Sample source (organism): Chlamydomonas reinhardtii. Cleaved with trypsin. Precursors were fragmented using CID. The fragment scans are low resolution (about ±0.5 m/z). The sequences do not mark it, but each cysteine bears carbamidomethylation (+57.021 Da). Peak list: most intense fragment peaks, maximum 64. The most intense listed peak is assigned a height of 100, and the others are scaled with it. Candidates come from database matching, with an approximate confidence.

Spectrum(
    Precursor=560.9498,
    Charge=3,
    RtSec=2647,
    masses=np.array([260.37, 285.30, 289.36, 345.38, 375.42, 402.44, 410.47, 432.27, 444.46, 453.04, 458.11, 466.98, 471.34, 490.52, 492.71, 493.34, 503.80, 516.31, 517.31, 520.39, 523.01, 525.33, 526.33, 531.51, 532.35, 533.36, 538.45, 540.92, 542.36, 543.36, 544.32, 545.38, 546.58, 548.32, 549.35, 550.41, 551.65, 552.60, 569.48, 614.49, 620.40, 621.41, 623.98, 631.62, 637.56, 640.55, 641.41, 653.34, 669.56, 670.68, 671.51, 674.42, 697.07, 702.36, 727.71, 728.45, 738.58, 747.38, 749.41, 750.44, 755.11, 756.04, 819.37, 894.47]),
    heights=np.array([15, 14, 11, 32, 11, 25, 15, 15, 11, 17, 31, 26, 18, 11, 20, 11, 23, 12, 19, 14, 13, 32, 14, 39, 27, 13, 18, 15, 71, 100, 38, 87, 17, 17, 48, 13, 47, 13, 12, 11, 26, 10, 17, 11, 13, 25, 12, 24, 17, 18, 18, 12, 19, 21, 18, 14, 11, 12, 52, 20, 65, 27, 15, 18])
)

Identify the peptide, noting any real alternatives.
KVETCNSIEAFLNR (confidence 99%)

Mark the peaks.
ion	m/z
y6++	375.42
b7++	410.47
b9++	531.51
y4	549.35
y4 isotope	550.41
y5	620.40
y5 isotope	621.41
b11++	640.55
b12++	697.07
y6	749.41
y6 isotope	750.44
b7	819.37

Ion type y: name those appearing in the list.
y4, y5 and y6.

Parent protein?
U-box domain-containing protein (CHLRE_17g743847v5, A0A2K3CRZ3), residues 3 to 16.

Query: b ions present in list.
b7, b9, b11 and b12.

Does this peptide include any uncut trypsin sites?
1 missed, following K1.